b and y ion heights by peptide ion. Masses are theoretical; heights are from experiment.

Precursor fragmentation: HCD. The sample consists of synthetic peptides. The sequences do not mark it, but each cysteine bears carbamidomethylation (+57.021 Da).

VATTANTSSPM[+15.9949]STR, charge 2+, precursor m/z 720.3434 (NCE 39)
1269.574;15 = y12
1168.526;20 = y11
1067.479;43 = y10
996.441;71 = y9
882.399;56 = y8
781.351;66 = y7
694.319;42 = y6
607.287;55 = y5
363.199;27 = y3
272.160;28 = b3
175.119;29 = y1
171.113;100 = b2

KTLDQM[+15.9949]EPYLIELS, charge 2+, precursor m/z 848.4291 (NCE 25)
1477.724;14 = b12
1348.682;31 = b11
1235.598;47 = b10
1122.514;25 = b9
862.398;22 = b7
834.461;5 = y7
795.908;17 = b13²⁺
739.366;100 = b12²⁺
733.355;6 = b6
674.844;61 = b11²⁺
618.302;67 = b10²⁺
574.345;2 = y5
561.760;14 = b9²⁺
480.229;3 = b8²⁺
461.261;6 = y4
458.261;5 = b4
348.177;14 = y3
343.234;4 = b3
230.150;1 = b2
219.134;27 = y2
106.050;8 = y1

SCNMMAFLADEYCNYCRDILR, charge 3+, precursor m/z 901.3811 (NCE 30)
1228.037;25 = y19²⁺
1171.015;20 = y18²⁺
1105.495;53 = y17²⁺
1039.975;96 = y16²⁺
1004.456;71 = y15²⁺
930.922;36 = y14²⁺
874.380;38 = y13²⁺
838.861;17 = y12²⁺
781.348;47 = y11²⁺
716.827;10 = y10²⁺
695.231;5 = b6
624.194;4 = b5
555.280;2 = y8²⁺
516.314;5 = y4
493.153;34 = b4
401.287;33 = y3
362.113;82 = b3
288.203;3 = y2
248.070;100 = b2
175.119;26 = y1

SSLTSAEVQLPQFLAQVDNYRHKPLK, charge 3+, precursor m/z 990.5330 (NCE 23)
1341.722;9 = y23²⁺
1291.198;17 = y22²⁺
1247.682;17 = y21²⁺
1212.163;35 = y20²⁺
1147.642;36 = y19²⁺
1113.579;3 = b11
1098.108;58 = y18²⁺
1055.611;2 = y8
1034.078;37 = y17²⁺
1016.526;21 = b10
977.536;100 = y16²⁺
903.442;13 = b9
864.981;2 = y14²⁺
775.383;18 = b8
734.905;4 = y12²⁺
676.315;21 = b7
585.823;2 = y9²⁺
547.272;14 = b6
528.309;4 = y8²⁺
485.345;1 = y4
476.235;7 = b5
389.203;28 = b4
357.250;12 = y3
288.155;9 = b3
175.071;5 = b2
147.113;3 = y1